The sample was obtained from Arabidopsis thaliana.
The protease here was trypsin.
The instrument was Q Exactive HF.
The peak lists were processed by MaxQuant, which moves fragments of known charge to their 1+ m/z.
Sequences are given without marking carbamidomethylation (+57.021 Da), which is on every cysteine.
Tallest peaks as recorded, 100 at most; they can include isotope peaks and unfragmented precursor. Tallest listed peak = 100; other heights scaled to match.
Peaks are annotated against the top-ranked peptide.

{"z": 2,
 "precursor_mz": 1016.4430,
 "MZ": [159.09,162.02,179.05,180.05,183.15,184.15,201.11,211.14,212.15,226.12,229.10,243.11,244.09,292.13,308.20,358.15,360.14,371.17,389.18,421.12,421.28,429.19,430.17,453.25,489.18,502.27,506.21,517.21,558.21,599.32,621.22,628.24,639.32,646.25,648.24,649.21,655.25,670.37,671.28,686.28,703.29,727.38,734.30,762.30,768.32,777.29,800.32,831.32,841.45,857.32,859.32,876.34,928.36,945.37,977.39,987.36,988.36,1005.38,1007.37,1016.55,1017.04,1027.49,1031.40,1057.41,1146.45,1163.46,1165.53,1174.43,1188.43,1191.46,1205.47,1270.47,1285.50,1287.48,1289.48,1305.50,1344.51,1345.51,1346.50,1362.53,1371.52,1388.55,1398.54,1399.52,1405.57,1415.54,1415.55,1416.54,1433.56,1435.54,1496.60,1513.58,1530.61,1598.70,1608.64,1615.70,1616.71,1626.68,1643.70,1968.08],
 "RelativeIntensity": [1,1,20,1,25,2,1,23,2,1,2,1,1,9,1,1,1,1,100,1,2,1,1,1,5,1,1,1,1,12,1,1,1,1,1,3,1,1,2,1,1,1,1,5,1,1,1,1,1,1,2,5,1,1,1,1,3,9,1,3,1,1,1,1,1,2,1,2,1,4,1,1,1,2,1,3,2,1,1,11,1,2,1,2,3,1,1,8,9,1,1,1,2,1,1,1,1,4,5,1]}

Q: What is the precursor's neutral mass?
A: Evaluating 2 × (m/z − 1.00728) gives 2030.871 Da.

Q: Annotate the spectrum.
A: {"159.09": "imm(W)", "179.05": "y1", "180.05": "y1 isotope", "183.15": "internal PI-CO", "184.15": "internal PI-CO isotope", "201.11": "a2", "211.14": "internal PI", "212.15": "internal PI isotope", "226.12": "internal GAP", "229.10": "b2", "243.11": "internal NGA", "244.09": "internal NE", "292.13": "y2", "308.20": "internal PIP", "360.14": "b3", "371.17": "y3-H2O", "389.18": "y3", "421.12": "internal MEC", "421.28": "internal PIPI", "429.19": "internal WNGA", "430.17": "internal NEW", "489.18": "b4", "502.27": "y4", "517.21": "internal ECLN", "599.32": "y5", "621.22": "a5", "649.21": "b5", "727.38": "y7", "734.30": "a6", "762.30": "b6", "859.32": "b7-NH3", "876.34": "b7", "977.39": "a8", "988.36": "b8-NH3", "1005.38": "b8", "1027.49": "y9", "1163.46": "a9", "1174.43": "b9-NH3", "1191.46": "b9", "1287.48": "b10-H2O", "1305.50": "b10", "1344.51": "b11-H2O", "1345.51": "b11-H2O isotope", "1362.53": "b11", "1405.57": "a12", "1415.55": "b12-H2O", "1416.54": "b12-NH3", "1433.56": "b12", "1513.58": "b13-NH3", "1530.61": "b13", "1615.70": "a14", "1616.71": "a14 isotope", "1626.68": "b14-NH3", "1643.70": "b14"}

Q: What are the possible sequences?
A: PMMECLNEWNGAPIPIC
Probability: 99%

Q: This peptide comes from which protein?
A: Phenylalanine ammonia-lyase 1 (PAL1, P35510), residues 709 to 725; number of other genes with the same peptide: 1.